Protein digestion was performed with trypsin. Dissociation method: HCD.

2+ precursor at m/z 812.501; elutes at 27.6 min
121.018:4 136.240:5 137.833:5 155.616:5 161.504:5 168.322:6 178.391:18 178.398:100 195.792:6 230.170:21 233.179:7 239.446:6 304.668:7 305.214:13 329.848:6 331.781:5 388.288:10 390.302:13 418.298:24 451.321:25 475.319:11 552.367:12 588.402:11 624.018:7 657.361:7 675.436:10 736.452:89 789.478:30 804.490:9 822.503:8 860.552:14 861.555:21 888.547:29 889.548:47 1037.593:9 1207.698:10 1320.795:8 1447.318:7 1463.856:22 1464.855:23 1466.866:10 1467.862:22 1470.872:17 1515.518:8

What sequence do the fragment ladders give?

The precursor, m/z 812.501 with charge state 2+, has neutral mass 1622.987 Da.

Stepping through the y ions from the C-terminus, beginning from water plus a proton (19.018):
y1 451.321: +432.303 = K(+304.21)
y2 552.367: +101.046 = T
y4 736.452: +184.085 = possibly P + S (order not shown)
Whole peptide (MH+) minus the last y ion: 887.54 = residues left unassigned

Reading from the N-terminal end, the b series starts at a proton (1.007):
b1 418.298: +417.291 = L/I with the terminal +304.21
b2 475.319: +57.021 = G
b3 588.402: +113.083 = L/I
b4 675.436: +87.034 = S
b5 789.478: +114.042 = N
b6 888.547: +99.069 = V

The steps fix [TMTpro]-LGLSNV<gap 184.085>TK[TMTpro], where a mass stands for residues that they leave open. Read L as L or I.

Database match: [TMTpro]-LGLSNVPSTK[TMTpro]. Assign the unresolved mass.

184.085 = PS (calculated 184.085)
Whole peptide: calculated 1622.985 Da, measured 1622.987.

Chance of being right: 0.99
Peak labels: y_4+ at 736.45; b_5+ at 789.48; b_6+ at 888.55; y_1+ at 451.32; b_1+ at 418.30; a_6+ at 860.55; cleaved tag at 305.21; a_1+ at 390.30; y_2+ at 552.37; b_3+ at 588.40; b_2+ at 475.32; b_4+ at 675.44